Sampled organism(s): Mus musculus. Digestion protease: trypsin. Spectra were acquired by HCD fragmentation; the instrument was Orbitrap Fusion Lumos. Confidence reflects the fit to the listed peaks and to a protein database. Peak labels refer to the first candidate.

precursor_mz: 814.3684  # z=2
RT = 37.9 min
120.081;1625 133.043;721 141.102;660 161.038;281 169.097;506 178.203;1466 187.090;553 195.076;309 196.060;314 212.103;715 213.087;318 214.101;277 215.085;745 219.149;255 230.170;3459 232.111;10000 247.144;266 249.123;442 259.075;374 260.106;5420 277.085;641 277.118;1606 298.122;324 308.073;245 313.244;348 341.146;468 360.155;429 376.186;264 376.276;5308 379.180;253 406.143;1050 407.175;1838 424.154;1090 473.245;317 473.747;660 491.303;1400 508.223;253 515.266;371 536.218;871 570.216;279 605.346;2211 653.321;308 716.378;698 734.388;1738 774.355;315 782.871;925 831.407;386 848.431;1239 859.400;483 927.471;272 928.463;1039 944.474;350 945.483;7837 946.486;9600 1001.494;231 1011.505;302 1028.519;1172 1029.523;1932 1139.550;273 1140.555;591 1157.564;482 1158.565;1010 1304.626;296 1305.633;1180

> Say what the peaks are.
y1 (376.276); y2 (491.303); y3 (605.346); y4 (734.388); y5 (848.431); y6 (945.483); y6++ (473.245); b2 (260.106); b3 (407.175); b4 (536.218); y4-H2O (716.378); y5-NH3 (831.407); y6-H2O (927.471); y6-NH3 (928.463); y7-CH4SO (1028.519); y8-CH4SO (1157.564); y9-CH4SO (1304.626); a1 (133.043); a2 (232.111); a3 (379.180); a4 (508.223); internal PN (212.103); internal VF-CO (219.149); internal VF (247.144); internal FE-CO (249.123); internal EM(+15.99)-H2O (259.075); internal EM(+15.99) (277.085); internal FE (277.118); internal PNE (341.146); internal VFE (376.186); internal FEM(+15.99)-H2O (406.143); internal FEM(+15.99) (424.154); internal PNEND (570.216); imm F (120.081); whole tag (230.170)

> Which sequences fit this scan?
C(+57.02)VFEM(+15.99)PNENDK(+229.16) - 99%